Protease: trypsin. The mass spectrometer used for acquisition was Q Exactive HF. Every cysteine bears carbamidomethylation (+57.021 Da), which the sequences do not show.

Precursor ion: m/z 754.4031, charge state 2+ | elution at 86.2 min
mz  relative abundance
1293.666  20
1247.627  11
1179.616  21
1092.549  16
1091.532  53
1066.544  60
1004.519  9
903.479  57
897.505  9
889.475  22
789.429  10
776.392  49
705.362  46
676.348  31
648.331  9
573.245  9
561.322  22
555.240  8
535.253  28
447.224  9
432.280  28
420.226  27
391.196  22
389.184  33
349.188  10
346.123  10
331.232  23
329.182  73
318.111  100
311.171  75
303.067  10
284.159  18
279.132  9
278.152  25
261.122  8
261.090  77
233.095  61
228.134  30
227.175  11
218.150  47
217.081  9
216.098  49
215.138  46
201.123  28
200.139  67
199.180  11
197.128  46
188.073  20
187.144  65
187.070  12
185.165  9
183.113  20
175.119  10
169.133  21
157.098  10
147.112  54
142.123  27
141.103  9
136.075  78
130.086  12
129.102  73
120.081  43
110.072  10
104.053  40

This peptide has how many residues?
Peptide length = 13 residues.

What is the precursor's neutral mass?
The neutral mass is 1506.792 Da, from (m/z − 1.00728) × 2.

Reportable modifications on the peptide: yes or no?
No, nothing to report.

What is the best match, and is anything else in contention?
ITNLYNLDETIAK (prob. 99%)

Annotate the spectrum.
136.075	imm(Y)
311.171	b3-18
129.102	y1-18
329.182	b3
200.139	y2-18
187.144	a2
1066.544	y9
903.479	y8
147.112	y1
216.098	TN internal
218.150	y2
215.138	b2
197.128	b2-18
676.348	y6
228.134	NL internal
432.280	y4
201.123	y2-17
331.232	y3
561.322	y5
391.196	NLY internal
1179.616	y10
1293.666	y11
130.086	y1-17
789.429	y7
346.123	DET internal
Probably co-isolated: MEGVSDIAGIDAAMK (2+, m/z 754.36): b2 261.090, y2 278.152, b3 318.111, y3 349.188, y4 420.226, y5 535.253, y6 648.331, y7 705.362, y8 776.392, y9 889.475, y11 1091.532, y13 1247.627